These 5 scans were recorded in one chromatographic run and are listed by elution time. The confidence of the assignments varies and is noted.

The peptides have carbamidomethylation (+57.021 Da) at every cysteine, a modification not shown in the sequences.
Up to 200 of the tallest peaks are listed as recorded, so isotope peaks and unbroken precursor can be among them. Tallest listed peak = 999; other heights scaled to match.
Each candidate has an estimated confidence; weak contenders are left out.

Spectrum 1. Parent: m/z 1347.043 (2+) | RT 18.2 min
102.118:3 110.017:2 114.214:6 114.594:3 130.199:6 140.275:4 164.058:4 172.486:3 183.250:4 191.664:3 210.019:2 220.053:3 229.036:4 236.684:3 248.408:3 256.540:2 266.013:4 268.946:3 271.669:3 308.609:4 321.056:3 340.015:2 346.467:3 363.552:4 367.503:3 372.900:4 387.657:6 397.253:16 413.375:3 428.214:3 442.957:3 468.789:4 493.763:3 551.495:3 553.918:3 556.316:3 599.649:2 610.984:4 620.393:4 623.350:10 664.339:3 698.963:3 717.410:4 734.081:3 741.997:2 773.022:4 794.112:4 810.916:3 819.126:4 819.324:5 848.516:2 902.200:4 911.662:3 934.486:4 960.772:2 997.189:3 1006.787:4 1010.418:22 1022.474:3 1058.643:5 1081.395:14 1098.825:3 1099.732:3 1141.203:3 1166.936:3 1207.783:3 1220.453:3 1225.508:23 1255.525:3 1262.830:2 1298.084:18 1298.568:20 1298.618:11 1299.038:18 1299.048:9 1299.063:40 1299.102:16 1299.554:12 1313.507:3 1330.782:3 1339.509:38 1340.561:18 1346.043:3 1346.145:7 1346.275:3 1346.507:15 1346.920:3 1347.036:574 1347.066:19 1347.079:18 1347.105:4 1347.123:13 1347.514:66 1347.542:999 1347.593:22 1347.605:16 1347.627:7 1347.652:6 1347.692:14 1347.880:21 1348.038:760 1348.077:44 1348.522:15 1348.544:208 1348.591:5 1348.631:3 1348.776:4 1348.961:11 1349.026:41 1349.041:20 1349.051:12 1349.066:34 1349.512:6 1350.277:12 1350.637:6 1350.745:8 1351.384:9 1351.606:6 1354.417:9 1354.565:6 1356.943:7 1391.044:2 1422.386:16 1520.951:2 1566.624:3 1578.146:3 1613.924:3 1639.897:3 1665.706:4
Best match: no peptide assigned

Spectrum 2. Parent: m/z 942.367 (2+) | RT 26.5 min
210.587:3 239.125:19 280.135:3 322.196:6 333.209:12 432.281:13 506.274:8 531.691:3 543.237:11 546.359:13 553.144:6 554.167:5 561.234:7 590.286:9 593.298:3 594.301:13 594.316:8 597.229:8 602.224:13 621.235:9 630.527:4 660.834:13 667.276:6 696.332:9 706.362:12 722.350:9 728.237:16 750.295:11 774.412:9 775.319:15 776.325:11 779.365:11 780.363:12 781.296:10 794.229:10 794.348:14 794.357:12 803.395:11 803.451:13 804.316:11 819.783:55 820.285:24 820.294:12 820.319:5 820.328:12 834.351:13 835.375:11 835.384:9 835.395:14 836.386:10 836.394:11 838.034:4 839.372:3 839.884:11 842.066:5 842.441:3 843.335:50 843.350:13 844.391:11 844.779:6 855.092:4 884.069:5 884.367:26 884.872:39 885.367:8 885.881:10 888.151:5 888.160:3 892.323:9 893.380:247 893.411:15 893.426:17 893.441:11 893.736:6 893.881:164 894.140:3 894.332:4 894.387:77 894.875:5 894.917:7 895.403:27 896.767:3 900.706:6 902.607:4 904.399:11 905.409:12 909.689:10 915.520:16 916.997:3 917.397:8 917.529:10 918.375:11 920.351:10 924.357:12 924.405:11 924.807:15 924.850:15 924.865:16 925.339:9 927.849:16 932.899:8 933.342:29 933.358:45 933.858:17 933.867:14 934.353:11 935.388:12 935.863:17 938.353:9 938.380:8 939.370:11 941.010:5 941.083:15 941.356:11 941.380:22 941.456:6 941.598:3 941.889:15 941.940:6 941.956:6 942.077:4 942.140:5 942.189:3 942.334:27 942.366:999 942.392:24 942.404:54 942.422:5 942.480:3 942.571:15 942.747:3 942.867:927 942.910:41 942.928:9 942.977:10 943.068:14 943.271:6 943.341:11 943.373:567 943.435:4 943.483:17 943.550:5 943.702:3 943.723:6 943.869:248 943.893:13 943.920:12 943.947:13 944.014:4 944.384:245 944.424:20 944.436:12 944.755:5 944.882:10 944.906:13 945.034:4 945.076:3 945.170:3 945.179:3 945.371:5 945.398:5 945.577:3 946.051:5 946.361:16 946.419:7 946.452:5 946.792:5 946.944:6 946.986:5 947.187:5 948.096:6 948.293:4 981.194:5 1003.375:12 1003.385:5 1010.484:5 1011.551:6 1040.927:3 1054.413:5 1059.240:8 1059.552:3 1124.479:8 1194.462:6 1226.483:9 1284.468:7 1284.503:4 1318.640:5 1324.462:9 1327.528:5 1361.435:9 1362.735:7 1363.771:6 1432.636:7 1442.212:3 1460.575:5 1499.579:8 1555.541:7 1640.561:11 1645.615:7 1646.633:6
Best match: T[Phospho]HSTSSSLGS[Phospho]GESPFSR [0.55]; or THS[Phospho]TSSSLGS[Phospho]GESPFSR [0.10]; or THSTSSS[Phospho]LGS[Phospho]GESPFSR [0.05]
Positional isomers that this scan does not fully resolve.
Labelled peaks for the first candidate:
m/z 506.274: y4
m/z 593.298: y5
m/z 597.229: b12-H3PO4++
m/z 722.350: y6
m/z 779.365: y7
m/z 843.350: y16-NH3++
m/z 893.380: p-H3PO4++
m/z 905.409: y9-H3PO4
m/z 920.351: b9-H2O
m/z 933.358: p-H2O++
m/z 933.858: p-H2O++ iso1
m/z 933.867: p-H2O++ iso1
m/z 934.353: p-H2O++ iso2
m/z 938.353: b9
m/z 942.366: p++
m/z 946.361: y8
m/z 1003.375: y9
m/z 1460.575: y14-H2O

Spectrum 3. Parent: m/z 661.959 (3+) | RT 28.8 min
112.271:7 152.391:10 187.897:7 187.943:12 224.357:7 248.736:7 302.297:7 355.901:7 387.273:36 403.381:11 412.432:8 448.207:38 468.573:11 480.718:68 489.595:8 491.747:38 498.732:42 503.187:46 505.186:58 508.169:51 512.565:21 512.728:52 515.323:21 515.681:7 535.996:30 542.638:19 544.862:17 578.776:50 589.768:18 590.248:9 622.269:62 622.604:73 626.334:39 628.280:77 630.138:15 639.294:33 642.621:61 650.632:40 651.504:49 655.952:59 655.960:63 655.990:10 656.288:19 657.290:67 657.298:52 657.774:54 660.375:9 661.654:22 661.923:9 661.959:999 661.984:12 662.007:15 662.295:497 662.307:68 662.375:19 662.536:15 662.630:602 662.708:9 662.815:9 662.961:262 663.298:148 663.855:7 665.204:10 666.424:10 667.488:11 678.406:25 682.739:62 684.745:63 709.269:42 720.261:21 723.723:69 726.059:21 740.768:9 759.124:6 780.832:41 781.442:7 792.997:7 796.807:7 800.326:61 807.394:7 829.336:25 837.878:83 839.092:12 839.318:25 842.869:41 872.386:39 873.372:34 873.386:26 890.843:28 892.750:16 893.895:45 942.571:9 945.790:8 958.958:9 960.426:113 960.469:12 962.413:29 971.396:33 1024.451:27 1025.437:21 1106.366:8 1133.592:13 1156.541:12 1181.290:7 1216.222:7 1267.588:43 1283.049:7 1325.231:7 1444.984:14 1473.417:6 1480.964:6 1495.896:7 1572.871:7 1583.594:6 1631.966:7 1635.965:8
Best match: TPTY[Phospho]REPVSDY[Phospho]QVLR [0.70]; or T[Phospho]PTYREPVSDY[Phospho]QVLR [0.15]
Positional isomers that this scan does not fully resolve.
Labelled peaks for the first candidate:
m/z 387.273: y3
m/z 480.718: y7++
m/z 512.728: b8++
m/z 515.323: y4
m/z 578.776: y9++
m/z 628.280: y14+++
m/z 655.952: p-H2O+++
m/z 656.288: p-H2O+++ iso1
m/z 661.959: p+++
m/z 662.295: p+++ iso1
m/z 842.869: y12++
m/z 873.372: y6
m/z 960.426: y7
m/z 1024.451: b8
m/z 1156.541: y9
m/z 1267.588: y10-H2O

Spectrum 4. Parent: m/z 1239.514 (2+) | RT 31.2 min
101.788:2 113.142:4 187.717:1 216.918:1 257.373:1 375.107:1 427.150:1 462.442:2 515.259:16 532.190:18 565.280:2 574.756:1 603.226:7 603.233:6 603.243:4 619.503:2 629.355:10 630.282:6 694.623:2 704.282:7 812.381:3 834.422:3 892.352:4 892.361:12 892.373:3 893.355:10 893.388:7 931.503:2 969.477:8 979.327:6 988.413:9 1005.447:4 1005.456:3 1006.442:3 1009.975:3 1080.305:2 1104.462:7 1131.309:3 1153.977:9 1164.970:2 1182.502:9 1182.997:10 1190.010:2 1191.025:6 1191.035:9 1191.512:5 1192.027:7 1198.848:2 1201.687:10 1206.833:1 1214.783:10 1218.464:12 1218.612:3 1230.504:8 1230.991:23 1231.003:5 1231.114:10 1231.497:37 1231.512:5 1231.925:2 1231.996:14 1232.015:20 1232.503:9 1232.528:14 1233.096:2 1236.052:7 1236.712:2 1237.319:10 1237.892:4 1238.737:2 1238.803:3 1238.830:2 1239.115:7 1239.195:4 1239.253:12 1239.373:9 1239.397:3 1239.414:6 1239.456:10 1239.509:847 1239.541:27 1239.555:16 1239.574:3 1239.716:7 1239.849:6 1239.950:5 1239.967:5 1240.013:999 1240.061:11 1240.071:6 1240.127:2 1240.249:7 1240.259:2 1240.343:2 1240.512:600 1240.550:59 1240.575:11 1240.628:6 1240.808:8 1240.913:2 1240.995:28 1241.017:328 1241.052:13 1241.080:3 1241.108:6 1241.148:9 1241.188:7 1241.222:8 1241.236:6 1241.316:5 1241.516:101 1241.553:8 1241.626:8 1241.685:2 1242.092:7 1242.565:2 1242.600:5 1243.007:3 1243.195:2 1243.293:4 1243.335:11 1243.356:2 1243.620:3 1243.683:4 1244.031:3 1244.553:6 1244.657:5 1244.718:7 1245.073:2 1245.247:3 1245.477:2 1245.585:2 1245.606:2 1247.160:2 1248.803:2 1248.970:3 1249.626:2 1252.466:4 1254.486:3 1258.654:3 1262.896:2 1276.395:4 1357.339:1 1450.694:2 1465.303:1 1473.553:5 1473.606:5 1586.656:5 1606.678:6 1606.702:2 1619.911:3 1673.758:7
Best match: DGVNKDY[Phospho]EETELISTTANY[Phospho]R [0.90]
Bonds covered: 6 of 19
Labelled peaks:
m/z 532.190: y3
m/z 603.226: y4
m/z 704.282: y5
m/z 892.352: y7
m/z 988.413: y8-NH3
m/z 1005.447: y8
m/z 1006.442: y8 iso1
m/z 1230.504: p-H2O++
m/z 1230.991: p-NH3++
m/z 1231.003: p-H2O++ iso1
m/z 1231.497: p-NH3++ iso1
m/z 1231.512: p-H2O++ iso2
m/z 1231.996: p-NH3++ iso2
m/z 1232.503: p-NH3++ iso3
m/z 1239.509: p++
m/z 1473.553: b12
m/z 1586.656: b13
m/z 1606.702: y13

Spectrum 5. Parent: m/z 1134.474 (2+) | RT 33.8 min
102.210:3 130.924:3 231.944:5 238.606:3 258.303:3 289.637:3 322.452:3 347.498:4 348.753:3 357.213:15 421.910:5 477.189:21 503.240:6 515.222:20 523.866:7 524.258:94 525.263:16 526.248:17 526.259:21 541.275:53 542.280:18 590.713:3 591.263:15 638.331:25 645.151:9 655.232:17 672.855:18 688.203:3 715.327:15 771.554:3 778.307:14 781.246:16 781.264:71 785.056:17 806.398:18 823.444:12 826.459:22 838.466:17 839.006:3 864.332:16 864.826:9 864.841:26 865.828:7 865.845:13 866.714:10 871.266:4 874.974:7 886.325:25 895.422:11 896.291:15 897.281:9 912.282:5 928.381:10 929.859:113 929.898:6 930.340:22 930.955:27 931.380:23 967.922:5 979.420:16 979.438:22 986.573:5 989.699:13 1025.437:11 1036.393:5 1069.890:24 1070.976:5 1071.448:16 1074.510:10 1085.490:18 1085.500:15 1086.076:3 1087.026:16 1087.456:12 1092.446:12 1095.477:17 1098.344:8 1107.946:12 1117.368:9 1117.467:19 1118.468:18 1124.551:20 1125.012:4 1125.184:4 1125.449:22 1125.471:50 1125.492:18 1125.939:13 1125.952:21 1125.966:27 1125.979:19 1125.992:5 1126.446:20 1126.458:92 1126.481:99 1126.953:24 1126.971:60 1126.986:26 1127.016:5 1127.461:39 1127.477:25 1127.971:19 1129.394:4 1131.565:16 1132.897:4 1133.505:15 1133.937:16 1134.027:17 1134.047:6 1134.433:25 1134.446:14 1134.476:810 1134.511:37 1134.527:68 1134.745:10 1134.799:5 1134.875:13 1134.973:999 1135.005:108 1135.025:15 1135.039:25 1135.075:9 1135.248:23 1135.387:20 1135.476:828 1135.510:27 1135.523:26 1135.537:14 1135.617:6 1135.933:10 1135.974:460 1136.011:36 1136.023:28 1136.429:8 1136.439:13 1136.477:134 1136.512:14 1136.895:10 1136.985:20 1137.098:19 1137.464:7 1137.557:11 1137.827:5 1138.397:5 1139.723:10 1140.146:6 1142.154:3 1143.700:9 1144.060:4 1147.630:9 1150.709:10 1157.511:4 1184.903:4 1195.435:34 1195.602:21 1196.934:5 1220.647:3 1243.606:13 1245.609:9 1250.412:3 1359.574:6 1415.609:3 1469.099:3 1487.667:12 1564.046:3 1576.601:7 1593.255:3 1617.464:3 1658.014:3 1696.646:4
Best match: QPAIMPGQSYGLEDGSCSY[Phospho]K [0.90]
Bonds covered: 8 of 19
Labelled peaks:
m/z 524.258: b5-NH3
m/z 525.263: b5-NH3 iso1
m/z 541.275: b5
m/z 542.280: b5 iso1
m/z 638.331: b6
m/z 778.307: y13-H2O++
m/z 781.264: y6
m/z 806.398: b8-NH3
m/z 864.332: y15++
m/z 864.841: y15++ iso1
m/z 896.291: y7
m/z 929.859: y16++
m/z 1085.490: p-H3PO4++
m/z 1125.471: p-H2O++
m/z 1138.397: y9
m/z 1195.435: y10
m/z 1243.606: b12
m/z 1487.667: b14

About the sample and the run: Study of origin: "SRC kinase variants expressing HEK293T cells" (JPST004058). The sample was prepared from Homo sapiens. Conditions of this sample: strain: HEK293T; material: cell lysate; extract: TiO2 phosphopeptide enrichment. Enzymatic digestion was performed using trypsin.